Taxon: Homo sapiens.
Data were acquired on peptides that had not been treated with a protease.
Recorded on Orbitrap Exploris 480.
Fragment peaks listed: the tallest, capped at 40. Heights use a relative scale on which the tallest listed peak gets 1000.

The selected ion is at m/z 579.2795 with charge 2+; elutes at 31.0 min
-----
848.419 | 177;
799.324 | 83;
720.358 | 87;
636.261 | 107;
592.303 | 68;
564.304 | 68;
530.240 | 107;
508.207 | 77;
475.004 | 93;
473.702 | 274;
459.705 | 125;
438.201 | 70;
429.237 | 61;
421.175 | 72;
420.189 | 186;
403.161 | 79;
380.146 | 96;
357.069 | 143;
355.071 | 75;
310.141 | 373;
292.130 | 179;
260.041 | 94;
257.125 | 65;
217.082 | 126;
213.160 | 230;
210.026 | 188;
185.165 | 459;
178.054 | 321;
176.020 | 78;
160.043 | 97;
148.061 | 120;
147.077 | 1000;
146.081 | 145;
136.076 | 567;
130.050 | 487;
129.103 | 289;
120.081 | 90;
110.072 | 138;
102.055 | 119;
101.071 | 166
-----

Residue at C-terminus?
Q, glutamine.

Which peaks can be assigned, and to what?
{"147.077": "y1 +Q", "310.141": "y2 +Y", "438.201": "y3 +Q", "213.160": "b2 +LV", "429.237": "b4 +SE", "592.303": "b5 +Y", "720.358": "b6 +Q", "848.419": "b7 +Q", "130.050": "y1-17", "292.130": "y2-18", "420.189": "y3-18", "421.175": "y3-17", "185.165": "a2", "564.304": "a5", "217.082": "int(SE)", "257.125": "int(QQ)", "380.146": "int(SEY)", "508.207": "int(SEYQ)", "101.071": "Q immonium", "102.055": "E immonium", "136.076": "Y immonium"}

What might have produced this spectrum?
1. LVSEYQQYQ, probability 99%

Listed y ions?
y1, y2 and y3.

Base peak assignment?
The peak at m/z 147.077 comes from y1, that is, the last residue (Q), charge 1+.

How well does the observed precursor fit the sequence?
Error in ppm: +3.8 (calculated m/z 579.2773).

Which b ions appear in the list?
b2, b4, b5, b6 and b7.